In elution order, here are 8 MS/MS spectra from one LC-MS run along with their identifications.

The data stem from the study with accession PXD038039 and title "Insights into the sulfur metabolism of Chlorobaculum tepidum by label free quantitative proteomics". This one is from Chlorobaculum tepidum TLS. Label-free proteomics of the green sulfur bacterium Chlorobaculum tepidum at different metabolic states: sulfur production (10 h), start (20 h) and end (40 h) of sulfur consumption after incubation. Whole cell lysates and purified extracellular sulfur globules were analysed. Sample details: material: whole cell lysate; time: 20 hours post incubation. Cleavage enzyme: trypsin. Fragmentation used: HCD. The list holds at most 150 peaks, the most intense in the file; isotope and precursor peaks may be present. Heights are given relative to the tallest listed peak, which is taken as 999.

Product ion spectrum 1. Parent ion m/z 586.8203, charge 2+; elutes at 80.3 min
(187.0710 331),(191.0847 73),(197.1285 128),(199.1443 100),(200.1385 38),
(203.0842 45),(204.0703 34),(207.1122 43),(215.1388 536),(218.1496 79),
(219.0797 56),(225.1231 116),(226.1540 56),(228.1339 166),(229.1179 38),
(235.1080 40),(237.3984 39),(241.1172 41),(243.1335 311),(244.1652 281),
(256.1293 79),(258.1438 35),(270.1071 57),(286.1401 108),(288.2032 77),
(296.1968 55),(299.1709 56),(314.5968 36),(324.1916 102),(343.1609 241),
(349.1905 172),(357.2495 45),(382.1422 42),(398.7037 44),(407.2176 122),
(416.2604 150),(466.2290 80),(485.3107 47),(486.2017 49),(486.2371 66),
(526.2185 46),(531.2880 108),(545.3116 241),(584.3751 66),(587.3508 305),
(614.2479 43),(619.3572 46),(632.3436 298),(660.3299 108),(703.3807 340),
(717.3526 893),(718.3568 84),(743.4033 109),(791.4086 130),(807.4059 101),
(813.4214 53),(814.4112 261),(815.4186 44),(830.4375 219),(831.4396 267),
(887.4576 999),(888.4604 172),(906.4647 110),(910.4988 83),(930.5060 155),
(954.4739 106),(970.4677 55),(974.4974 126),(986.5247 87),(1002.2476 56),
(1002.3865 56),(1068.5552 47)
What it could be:
1) ELVQASPVMAK - almost certain, 99%
Theoretical neutral mass: 1171.6271 Da
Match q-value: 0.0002
Order taken from the database: E1-L2, P7-V8, A10-K11
Annotation: 200.1385 y2-H2O; 215.1388 a2; 218.1496 y2; 225.1231 b2-H2O; 243.1335 b2; 256.1293 ASP internal; 299.1709 VQA internal; 324.1916 b3-H2O; 349.1905 y3; 407.2176 y8-H2O^2; 545.3116 y5; 632.3436 y6; 703.3807 y7; 813.4214 y8-H2O; 814.4112 y8-NH3; 815.4186 y8-NH3+i; 831.4396 y8; 930.5060 y9
Apparently also in the isolation window: DAVGIGEDQLR (2+), giving 187.0710 b2; 286.1401 b3; 288.2032 y2; 343.1609 b4; 416.2604 y3; 531.2880 y4; 660.3299 y5; 717.3526 y6; 830.4375 y7; 887.4576 y8; 986.5247 y9

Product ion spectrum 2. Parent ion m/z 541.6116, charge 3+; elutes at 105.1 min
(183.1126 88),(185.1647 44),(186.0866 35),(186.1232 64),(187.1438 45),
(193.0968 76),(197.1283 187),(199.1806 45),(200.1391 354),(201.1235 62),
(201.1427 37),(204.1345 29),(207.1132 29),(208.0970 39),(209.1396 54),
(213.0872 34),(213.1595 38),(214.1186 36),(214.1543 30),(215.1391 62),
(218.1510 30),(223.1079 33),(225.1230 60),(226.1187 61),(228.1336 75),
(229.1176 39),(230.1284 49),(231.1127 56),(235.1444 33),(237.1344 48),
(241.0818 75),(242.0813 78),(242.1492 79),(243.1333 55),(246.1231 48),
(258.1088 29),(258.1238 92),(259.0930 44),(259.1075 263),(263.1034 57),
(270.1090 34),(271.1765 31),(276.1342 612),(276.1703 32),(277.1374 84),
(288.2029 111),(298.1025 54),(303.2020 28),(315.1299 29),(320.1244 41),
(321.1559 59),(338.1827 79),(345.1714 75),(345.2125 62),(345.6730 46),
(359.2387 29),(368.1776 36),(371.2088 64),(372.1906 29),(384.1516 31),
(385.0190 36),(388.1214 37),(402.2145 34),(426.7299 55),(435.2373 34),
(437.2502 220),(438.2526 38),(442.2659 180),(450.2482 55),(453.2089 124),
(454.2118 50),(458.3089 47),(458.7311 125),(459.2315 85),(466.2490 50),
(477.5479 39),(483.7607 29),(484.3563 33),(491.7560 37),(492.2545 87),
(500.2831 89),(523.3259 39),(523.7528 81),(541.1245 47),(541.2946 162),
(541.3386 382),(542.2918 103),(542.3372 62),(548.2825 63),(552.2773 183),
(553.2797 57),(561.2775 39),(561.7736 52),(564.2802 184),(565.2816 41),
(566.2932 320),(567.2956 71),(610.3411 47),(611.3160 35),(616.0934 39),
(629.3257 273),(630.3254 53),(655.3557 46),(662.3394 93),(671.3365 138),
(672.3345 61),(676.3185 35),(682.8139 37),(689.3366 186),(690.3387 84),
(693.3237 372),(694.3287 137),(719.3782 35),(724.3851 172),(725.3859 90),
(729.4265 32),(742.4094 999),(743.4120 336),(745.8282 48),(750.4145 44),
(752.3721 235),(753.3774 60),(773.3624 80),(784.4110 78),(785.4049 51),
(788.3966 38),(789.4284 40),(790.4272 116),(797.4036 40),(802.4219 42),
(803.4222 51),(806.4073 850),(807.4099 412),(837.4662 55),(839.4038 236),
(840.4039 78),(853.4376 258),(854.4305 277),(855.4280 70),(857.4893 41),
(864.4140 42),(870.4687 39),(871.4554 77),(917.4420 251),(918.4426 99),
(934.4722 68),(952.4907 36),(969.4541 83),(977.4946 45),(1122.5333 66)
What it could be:
1) VGGKAEELSWEVYR - almost certain, 99%
Theoretical neutral mass: 1621.8100 Da
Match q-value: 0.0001
Order taken from the database: V1-G3, K4-E7, Y13-R14
Annotation: 186.1232 a3; 214.1186 b3; 321.1559 y2-NH3; 338.1827 y2; 368.1776 y5-NH3^2; 437.2502 y3; 438.2526 y3+i; 548.2825 y4-H2O; 566.2932 y4; 567.2956 y4+i; 671.3365 b7; 672.3345 b7+i; 752.3721 y5; 753.3774 y5+i; 839.4038 y6; 840.4039 y6+i; 853.4376 b9-H2O; 854.4305 b9-NH3; 855.4280 b9-NH3+i; 871.4554 b9; 934.4722 y7-H2O; 952.4907 y7
Apparently also in the isolation window: LQEEGFDIHVYDR (3+), giving 242.1492 b2; 453.2089 y3; 552.2773 y4; 689.3366 y5; 802.4219 y6; 917.4420 y7

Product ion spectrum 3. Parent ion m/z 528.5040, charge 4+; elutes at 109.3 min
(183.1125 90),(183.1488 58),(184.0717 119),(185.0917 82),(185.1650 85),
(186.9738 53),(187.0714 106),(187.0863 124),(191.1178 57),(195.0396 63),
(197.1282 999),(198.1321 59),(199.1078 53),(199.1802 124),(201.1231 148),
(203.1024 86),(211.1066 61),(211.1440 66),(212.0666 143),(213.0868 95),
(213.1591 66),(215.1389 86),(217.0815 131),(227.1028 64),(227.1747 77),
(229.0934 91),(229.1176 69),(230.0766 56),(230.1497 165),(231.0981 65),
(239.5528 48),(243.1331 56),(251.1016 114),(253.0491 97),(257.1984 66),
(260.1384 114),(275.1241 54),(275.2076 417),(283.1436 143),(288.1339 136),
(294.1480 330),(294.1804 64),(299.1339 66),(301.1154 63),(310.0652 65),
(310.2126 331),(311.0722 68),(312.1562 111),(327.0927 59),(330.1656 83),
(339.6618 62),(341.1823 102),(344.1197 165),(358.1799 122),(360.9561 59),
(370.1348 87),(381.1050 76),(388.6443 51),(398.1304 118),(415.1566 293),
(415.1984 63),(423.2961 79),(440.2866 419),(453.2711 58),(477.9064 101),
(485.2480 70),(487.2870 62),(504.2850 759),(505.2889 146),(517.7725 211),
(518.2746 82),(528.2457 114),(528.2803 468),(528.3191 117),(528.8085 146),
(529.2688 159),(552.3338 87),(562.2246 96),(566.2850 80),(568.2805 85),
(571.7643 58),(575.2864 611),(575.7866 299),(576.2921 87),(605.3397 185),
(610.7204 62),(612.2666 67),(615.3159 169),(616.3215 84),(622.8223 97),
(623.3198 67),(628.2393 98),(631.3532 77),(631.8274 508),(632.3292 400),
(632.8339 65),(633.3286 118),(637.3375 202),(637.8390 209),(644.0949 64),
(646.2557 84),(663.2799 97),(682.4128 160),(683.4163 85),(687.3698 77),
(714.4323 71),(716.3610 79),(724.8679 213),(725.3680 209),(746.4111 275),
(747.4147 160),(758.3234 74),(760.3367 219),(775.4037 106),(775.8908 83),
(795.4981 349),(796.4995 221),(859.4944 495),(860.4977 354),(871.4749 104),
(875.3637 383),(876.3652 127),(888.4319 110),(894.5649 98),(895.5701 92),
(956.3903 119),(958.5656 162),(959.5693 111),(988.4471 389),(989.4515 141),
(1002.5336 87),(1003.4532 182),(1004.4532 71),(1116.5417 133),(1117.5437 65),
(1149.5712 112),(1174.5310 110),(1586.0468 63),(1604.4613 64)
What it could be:
1) NNDAFTWLDYNRNPDKK - almost certain, 99%
Theoretical neutral mass: 2109.9868 Da
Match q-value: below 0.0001
Order taken from the database: N11-N13, P14-D15
Annotation: 212.0666 b2-NH3; 229.0934 b2; 257.1984 y2-H2O; 275.2076 y2; 301.1154 NDA internal; 327.0927 b3-NH3; 341.1823 PDK internal; 344.1197 b3; 398.1304 b4-NH3; 415.1566 b4; 415.1984 WLD internal; 487.2870 y4; 517.7725 y8^2; 518.2746 y8^2+i; 562.2246 b5; 566.2850 y13^3; 575.2864 y9^2; 575.7866 y9^2+i; 576.2921 y9^2+2i; 622.8223 y10-H2O^2; 623.3198 y10-H2O^2+i; 631.8274 y10^2; 632.3292 y10^2+i; 632.8339 y10^2+2i; 663.2799 b6; 716.3610 y11-NH3^2; 724.8679 y11^2; 725.3680 y11^2+i; 871.4749 y7; 1149.5712 y9

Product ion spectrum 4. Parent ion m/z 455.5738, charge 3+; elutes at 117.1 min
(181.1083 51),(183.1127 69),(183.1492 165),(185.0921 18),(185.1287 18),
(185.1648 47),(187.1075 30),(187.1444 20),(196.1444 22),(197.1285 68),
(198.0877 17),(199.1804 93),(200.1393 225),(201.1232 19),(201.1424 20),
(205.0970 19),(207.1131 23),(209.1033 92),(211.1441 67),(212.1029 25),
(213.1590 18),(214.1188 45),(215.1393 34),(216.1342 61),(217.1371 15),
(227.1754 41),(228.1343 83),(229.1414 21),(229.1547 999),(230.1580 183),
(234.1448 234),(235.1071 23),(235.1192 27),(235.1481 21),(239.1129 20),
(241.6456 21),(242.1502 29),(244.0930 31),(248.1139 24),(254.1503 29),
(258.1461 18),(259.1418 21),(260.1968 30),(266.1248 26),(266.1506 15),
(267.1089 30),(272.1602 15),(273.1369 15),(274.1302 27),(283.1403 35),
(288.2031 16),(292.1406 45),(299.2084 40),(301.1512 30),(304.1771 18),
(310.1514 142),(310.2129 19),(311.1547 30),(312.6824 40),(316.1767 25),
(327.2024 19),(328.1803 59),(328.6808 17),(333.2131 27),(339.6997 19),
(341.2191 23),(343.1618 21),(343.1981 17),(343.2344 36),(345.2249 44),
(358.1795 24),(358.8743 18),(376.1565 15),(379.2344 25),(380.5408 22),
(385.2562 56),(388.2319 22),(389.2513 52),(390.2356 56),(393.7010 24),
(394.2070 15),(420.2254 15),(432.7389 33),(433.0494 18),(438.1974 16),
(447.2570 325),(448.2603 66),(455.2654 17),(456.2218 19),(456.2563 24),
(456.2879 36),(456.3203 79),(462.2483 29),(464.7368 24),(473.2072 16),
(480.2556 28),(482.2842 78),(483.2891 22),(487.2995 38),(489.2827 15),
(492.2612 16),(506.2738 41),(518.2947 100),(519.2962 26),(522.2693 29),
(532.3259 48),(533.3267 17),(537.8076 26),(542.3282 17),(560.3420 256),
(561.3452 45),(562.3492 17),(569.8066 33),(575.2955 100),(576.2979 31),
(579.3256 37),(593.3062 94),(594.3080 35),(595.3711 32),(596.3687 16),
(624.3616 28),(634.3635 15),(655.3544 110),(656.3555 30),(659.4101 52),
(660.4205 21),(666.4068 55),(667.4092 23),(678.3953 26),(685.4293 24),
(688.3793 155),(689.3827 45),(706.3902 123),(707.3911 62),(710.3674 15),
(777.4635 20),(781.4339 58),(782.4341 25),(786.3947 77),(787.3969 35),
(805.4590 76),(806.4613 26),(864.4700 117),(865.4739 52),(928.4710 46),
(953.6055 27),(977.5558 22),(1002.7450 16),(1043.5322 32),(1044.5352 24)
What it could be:
1) HAIGTVMHELTR - highly likely, 90%
Theoretical neutral mass: 1363.7031 Da
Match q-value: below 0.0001
Order taken from the database: H1-A2, G4-T5, L10-R12
Annotation: 181.1083 a2; 209.1033 b2; 259.1418 y2-NH3; 304.1771 b3-H2O; 328.1803 y5^2; 328.6808 y5^2+i; 389.2513 y3; 393.7010 y6^2; 462.2483 b5-H2O; 480.2556 b5; 518.2947 y4; 519.2962 y4+i; 522.2693 y9^2; 569.8066 y10-H2O^2; 579.3256 b6; 655.3544 y5; 656.3555 y5+i; 710.3674 b7; 786.3947 y6; 787.3969 y6+i; 1043.5322 y9; 1044.5352 y9+i
Apparently also in the isolation window: ATHPVSLVLGGVSK (3+), giving 234.1448 y2; 310.1514 b3; 333.2131 y3; 390.2356 y4; 447.2570 y5; 506.2738 b5; 560.3420 y6; 593.3062 b6; 659.4101 y7; 706.3902 b7; 805.4590 b8

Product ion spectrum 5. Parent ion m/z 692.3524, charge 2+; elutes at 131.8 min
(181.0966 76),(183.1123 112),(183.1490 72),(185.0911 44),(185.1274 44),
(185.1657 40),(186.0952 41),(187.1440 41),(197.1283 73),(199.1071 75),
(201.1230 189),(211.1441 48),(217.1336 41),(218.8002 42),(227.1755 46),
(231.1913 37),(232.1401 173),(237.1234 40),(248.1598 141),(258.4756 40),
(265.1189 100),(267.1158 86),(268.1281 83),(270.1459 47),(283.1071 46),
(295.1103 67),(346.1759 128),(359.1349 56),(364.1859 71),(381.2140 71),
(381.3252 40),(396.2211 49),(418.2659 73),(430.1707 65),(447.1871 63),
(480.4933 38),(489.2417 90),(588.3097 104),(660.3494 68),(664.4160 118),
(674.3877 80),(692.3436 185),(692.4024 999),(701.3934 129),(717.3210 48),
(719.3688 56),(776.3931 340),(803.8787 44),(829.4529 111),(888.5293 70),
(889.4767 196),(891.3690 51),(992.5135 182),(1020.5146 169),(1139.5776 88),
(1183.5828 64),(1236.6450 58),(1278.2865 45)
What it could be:
1) VTYMLGWDAVTK - almost certain, 99%
Theoretical neutral mass: 1382.6904 Da
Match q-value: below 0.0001
Order taken from the database: V1-T2, W7-D8, A9-V10, T11-K12
Annotation: 183.1123 b2-H2O; 201.1230 b2; 248.1598 y2; 346.1759 b3-H2O; 359.1349 GWD internal; 364.1859 b3; 418.2659 y4; 430.1707 GWDA internal; 719.3688 y6; 776.3931 y7; 889.4767 y8; 1020.5146 y9; 1183.5828 y10

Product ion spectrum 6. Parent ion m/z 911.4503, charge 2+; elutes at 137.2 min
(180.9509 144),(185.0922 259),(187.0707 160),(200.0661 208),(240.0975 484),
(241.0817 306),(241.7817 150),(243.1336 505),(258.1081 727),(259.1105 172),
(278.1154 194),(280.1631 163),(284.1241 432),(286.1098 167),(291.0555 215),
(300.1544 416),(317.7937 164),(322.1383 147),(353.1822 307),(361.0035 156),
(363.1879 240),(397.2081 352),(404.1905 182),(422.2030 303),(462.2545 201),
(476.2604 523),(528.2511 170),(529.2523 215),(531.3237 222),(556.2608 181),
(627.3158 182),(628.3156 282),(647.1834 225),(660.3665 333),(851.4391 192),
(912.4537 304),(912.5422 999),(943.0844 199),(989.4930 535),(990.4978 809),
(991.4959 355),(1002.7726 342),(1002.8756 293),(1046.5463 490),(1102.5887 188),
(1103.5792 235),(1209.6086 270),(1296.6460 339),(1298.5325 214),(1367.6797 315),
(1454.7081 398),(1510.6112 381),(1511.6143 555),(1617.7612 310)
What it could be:
1) EQLEGYLPGELMVTDK - highly likely, 90%
Theoretical neutral mass: 1820.8866 Da
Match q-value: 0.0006
Order taken from the database: E1-Q2, L3-Y6, P8-M12, T14-K16
Annotation: 240.0975 b2-H2O; 241.0817 b2-NH3; 258.1081 b2; 259.1105 b2+i; 353.1822 b3-H2O; 363.1879 y3; 462.2545 y4; 989.4930 y9; 1102.5887 y10

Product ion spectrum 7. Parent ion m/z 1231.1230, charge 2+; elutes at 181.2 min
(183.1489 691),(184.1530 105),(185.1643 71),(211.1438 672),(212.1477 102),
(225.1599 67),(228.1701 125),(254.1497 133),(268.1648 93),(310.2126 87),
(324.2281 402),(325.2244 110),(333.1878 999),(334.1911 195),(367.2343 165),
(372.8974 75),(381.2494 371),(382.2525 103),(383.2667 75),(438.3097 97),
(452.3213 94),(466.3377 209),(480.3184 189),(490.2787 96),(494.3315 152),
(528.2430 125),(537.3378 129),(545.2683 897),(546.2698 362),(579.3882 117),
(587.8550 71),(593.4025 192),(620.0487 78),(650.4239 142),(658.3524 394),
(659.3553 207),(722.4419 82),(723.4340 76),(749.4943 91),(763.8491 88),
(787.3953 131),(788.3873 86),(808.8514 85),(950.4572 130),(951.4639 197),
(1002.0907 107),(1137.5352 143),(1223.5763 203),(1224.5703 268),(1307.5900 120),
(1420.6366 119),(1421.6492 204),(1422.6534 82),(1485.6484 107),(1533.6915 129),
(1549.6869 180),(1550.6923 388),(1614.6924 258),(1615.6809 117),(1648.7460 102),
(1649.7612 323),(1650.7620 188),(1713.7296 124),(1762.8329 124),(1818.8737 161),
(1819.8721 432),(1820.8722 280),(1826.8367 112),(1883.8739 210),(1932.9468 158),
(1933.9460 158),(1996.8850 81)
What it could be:
1) VGVPILGLVENM(+15.99)SWYELPDGTR - highly likely, 90%
Theoretical neutral mass: 2460.2359 Da
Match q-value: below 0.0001
Order taken from the database: V1-L6, G7-L8, V9-M12, S13-W14, P18-D19, G20-R22
Annotation: 228.1701 a3; 254.1497 GVP internal; 310.2126 VPI internal; 324.2281 PIL internal; 333.1878 y3; 334.1911 y3+i; 367.2343 GVPI internal; 381.2494 PILG internal; 382.2525 PILG internal+i; 383.2667 LGLV internal; 494.3315 PILGL internal; 528.2430 y5-NH3; 545.2683 y5; 546.2698 y5+i; 579.3882 b6; 593.4025 PILGLV internal; 658.3524 y6; 659.3553 y6+i; 749.4943 b8; 787.3953 y7; 950.4572 y8; 1223.5763 y10; 1224.5703 y10+i; 1549.6869 y13-CH4SO; 1818.8737 y16-CH4SO

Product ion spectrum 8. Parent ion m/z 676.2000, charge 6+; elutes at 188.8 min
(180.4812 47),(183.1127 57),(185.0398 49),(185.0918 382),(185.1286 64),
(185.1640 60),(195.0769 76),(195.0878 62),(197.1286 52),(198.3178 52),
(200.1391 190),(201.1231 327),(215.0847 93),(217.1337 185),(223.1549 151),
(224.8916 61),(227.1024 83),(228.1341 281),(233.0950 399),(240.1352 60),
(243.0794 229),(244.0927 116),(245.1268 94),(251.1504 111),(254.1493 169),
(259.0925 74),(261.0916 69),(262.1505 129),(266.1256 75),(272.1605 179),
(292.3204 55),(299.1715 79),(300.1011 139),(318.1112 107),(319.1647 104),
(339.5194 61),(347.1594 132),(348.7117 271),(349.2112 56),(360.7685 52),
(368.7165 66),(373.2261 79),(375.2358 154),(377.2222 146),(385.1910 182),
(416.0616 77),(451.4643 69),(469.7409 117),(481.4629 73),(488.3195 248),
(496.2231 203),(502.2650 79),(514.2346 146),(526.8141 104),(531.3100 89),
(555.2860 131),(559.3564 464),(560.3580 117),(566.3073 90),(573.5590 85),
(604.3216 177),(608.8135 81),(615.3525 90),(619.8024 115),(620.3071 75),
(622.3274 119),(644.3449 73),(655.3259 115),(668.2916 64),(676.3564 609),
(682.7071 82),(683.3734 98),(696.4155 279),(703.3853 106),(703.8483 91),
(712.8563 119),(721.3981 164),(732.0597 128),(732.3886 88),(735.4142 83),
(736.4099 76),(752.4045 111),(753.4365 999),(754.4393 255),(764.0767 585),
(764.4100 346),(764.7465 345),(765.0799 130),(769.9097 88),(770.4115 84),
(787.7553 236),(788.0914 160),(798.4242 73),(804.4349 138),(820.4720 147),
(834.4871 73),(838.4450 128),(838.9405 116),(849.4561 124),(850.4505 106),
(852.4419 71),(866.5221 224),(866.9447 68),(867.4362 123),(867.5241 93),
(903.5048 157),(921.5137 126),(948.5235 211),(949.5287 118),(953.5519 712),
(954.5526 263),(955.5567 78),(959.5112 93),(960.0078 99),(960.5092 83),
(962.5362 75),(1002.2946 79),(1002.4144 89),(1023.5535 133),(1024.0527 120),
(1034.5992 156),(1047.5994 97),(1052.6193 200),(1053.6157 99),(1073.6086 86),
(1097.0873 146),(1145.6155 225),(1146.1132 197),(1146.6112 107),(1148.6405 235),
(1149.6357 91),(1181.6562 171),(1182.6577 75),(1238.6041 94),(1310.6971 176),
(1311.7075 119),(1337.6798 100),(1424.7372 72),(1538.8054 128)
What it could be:
1) EMGLTVVAGHGLSVLNIAPFKELHDIEEVSIGHAIISR - almost certain, 99%
Theoretical neutral mass: 4051.1565 Da
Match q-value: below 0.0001
Order taken from the database: E1-M2, L4-I17, E22-L23, D25-I26, S37-R38
Annotation: 183.1127 TV-H2O internal; 185.1286 IA internal; 195.0878 GH internal; 200.1391 LN-CO internal; 201.1231 TV internal; 223.1549 LH-CO internal; 228.1341 LN internal; 233.0950 a2; 243.0794 b2-H2O; 245.1268 y2-NH3; 251.1504 LH internal; 254.1493 GLT-H2O internal; 259.0925 EE internal; 261.0916 b2; 262.1505 y2; 266.1256 AGH internal; 272.1605 GLT internal; 299.1715 NIA internal; 300.1011 b3-H2O; 318.1112 b3; 348.7117 y6^2; 349.2112 y6^2+i; 373.2261 PFK internal; 375.2358 y3; 377.2222 y7^2; 488.3195 y4; 502.2650 PFKE internal; 514.2346 b5-H2O; 526.8141 y10^2; 559.3564 y5; 560.3580 y5+i; 615.3525 PFKEL internal; 682.7071 y18^3; 696.4155 y6; 703.3853 y13-H2O^2; 752.4045 PFKELH internal; 753.4365 y7; 754.4393 y7+i; 764.0767 y20^3; 764.4100 y20^3+i; 764.7465 y20^3+2i; 765.0799 y20^3+3i; 769.9097 y14^2; 770.4115 y14^2+i; 787.7553 y21^3; 788.0914 y21^3+i; 838.4450 y15^2; 838.9405 y15^2+i; 866.5221 y8; 867.5241 y8+i; 953.5519 y9; 954.5526 y9+i; 955.5567 y9+2i; 959.5112 y17^2; 960.0078 y17^2+i; 960.5092 y17^2+2i; 1023.5535 y18^2; 1024.0527 y18^2+i; 1034.5992 y10-H2O; 1052.6193 y10; 1053.6157 y10+i; 1097.0873 y19^2; 1145.6155 y20^2; 1146.1132 y20^2+i; 1146.6112 y20^2+2i; 1181.6562 y11; 1182.6577 y11+i; 1310.6971 y12; 1311.7075 y12+i; 1538.8054 y14